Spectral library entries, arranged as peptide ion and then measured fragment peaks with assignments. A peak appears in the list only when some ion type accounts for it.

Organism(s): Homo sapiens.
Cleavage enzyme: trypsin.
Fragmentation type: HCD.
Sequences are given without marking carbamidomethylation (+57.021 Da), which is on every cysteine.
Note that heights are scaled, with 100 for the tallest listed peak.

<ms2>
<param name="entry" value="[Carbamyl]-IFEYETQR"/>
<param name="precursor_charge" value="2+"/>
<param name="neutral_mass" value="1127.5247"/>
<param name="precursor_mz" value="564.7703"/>
<peaks>
<Peak mass="84.045" h="4" ann="imm. E-H2O"/>
<Peak mass="86.097" h="73" ann="imm. L/I"/>
<Peak mass="102.055" h="7" ann="imm. E"/>
<Peak mass="112.087" h="3" ann="imm. R-NH3"/>
<Peak mass="120.081" h="81" ann="imm. F"/>
<Peak mass="129.102" h="100" ann="a1"/>
<Peak mass="136.076" h="27" ann="imm. Y"/>
<Peak mass="157.097" h="39" ann="b1"/>
<Peak mass="175.119" h="20" ann="y1"/>
<Peak mass="249.123" h="6" ann="int. FE-CO"/>
<Peak mass="277.118" h="14" ann="int. FE"/>
<Peak mass="286.151" h="4" ann="b2-H2O"/>
<Peak mass="293.113" h="3" ann="int. EY"/>
<Peak mass="304.165" h="10" ann="b2"/>
<Peak mass="387.197" h="3" ann="y3-NH3"/>
<Peak mass="404.224" h="16" ann="y3"/>
<Peak mass="533.266" h="8" ann="y4"/>
<Peak mass="679.304" h="3" ann="y5-NH3"/>
<Peak mass="696.330" h="34" ann="y5"/>
<Peak mass="825.368" h="20" ann="y6"/>
<Peak mass="972.442" h="26" ann="y7"/>
</peaks>
</ms2>
ID confidence: confident